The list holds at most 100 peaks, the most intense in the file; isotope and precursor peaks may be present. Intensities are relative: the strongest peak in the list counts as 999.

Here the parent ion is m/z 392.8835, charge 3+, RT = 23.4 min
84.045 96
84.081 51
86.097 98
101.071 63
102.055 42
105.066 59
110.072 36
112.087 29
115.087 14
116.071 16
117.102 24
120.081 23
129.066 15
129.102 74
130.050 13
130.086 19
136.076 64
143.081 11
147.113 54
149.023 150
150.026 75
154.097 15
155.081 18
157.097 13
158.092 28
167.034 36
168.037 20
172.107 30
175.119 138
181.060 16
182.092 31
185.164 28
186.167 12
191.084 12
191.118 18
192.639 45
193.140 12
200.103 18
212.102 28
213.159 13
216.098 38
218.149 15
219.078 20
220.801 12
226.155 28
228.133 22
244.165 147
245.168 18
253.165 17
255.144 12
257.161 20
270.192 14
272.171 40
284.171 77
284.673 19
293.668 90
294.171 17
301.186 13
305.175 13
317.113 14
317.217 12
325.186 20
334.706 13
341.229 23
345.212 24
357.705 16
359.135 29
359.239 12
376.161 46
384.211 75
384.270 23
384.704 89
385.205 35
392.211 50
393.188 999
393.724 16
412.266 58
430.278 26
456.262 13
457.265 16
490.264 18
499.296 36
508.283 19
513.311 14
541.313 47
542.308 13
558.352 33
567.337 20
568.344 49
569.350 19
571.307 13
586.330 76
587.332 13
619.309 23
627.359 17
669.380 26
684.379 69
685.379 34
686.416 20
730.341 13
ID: LRAAEQYTPK
Match probability: 99%
Modifications: none
Elemental formula: C52H85N15O16
Precursor error: -1.0 ppm
Intensity explained: 24%
Order taken from the database: L1-R2, Q6-Y7
Annotated peaks: y(1) at 147.113; y(2) at 244.165; y(3) at 345.212; b(2) at 270.192; b(3) at 341.229; b(4) at 412.266; b(5) at 541.313; y(1)-H2O at 129.102; y(1)-NH3 at 130.086; y(2)-H2O at 226.155; y(4)-H2O at 490.264; y(5)-NH3 at 619.309; b(2)-NH3 at 253.165; a(4) at 384.270; a(5) at 513.311; Imm-E-H2O at 84.045; Imm-K-NH3 at 84.081; Imm-L/I at 86.097; Imm-Q at 101.071; Imm-E at 102.055; Imm-R-NH3 at 112.087; Imm-Y at 136.076; y(2) isotope at 245.168

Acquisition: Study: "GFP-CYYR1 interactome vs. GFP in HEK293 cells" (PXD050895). Species sampled: Homo sapiens. Proteins were digested with trypsin. How were the spectra acquired? On Q Exactive HF-X, using HCD.